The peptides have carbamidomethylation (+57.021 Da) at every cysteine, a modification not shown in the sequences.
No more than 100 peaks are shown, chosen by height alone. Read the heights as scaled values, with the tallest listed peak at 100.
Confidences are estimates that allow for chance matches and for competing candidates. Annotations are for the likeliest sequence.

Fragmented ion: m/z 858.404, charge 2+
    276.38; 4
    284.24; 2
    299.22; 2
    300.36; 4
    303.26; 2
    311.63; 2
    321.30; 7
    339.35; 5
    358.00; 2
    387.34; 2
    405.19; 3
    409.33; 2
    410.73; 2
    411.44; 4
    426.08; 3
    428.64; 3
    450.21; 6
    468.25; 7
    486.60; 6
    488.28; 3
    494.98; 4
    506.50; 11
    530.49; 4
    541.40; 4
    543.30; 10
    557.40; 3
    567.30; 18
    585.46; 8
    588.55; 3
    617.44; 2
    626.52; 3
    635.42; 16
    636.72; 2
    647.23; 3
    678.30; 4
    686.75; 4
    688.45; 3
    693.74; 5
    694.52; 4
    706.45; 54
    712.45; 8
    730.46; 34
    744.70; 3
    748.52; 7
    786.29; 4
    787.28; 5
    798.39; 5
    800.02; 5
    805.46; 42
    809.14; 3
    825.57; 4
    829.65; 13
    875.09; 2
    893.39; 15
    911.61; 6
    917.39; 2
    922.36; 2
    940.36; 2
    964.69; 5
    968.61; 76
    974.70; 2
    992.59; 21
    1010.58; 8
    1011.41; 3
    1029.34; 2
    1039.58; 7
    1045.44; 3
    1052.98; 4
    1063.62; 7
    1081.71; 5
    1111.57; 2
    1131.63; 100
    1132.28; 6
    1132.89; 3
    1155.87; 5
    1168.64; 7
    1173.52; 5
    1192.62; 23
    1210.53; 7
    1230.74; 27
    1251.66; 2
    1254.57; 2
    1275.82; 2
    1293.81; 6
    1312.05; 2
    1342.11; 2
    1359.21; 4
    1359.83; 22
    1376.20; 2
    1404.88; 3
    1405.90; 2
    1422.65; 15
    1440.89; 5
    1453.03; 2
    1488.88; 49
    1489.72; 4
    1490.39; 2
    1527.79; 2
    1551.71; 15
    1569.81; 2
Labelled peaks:
- 276.38: y_2 +EK
- 405.19: y_3 +E
- 506.50: y_4 +T
- 635.42: y_5 +E
- 706.45: y_6 +A
- 805.46: y_7 +V
- 968.61: y_8 +Y
- 1131.63: y_9 +Y
- 1230.74: y_10 +V
- 1359.83: y_11 +E
- 1488.88: y_12 +E
- 585.46: b_5
- 748.52: b_6 +Y
- 911.61: b_7 +Y
- 1010.58: b_8 +V
- 1081.71: b_9 +A
- 1440.89: b_12 +ETE
- 1569.81: b_13 +E
- 387.34: y_3-H2O
- 488.28: y_4-H2O
- 617.44: y_5-H2O
- 688.45: y_6-H2O
- 339.35: b_3-H2O
- 468.25: b_4-H2O
- 567.30: b_5-H2O
- 730.46: b_6-H2O
- 992.59: b_8-H2O
- 1063.62: b_9-H2O
- 1192.62: b_10-H2O
- 1293.81: b_11-H2O
- 1422.65: b_12-H2O
- 1551.71: b_13-H2O
- 1011.41: b_8+i
- 1489.72: y_12+i
Top candidate: (ac)-GKEEVYYVAETEEK (60%); alternatively GK(ac)EEVYYVAETEEK (20%); alternatively something unlisted (20%)
Positional isomers that this scan does not fully resolve.
Observed mass: 1714.793 Da

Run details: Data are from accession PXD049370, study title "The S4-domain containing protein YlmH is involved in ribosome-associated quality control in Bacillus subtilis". Source species: Bacillus subtilis subsp. subtilis str. 168. Experimental condition: strain: 168; material: cells; medium: LB; extract: anti-FLAG affinity pull-down, in-gel tryptic digest. The proteins were cleaved with trypsin. These spectra were measured on Q Exactive Plus. Fragments were measured at unit resolution, so match them within 0.5 m/z.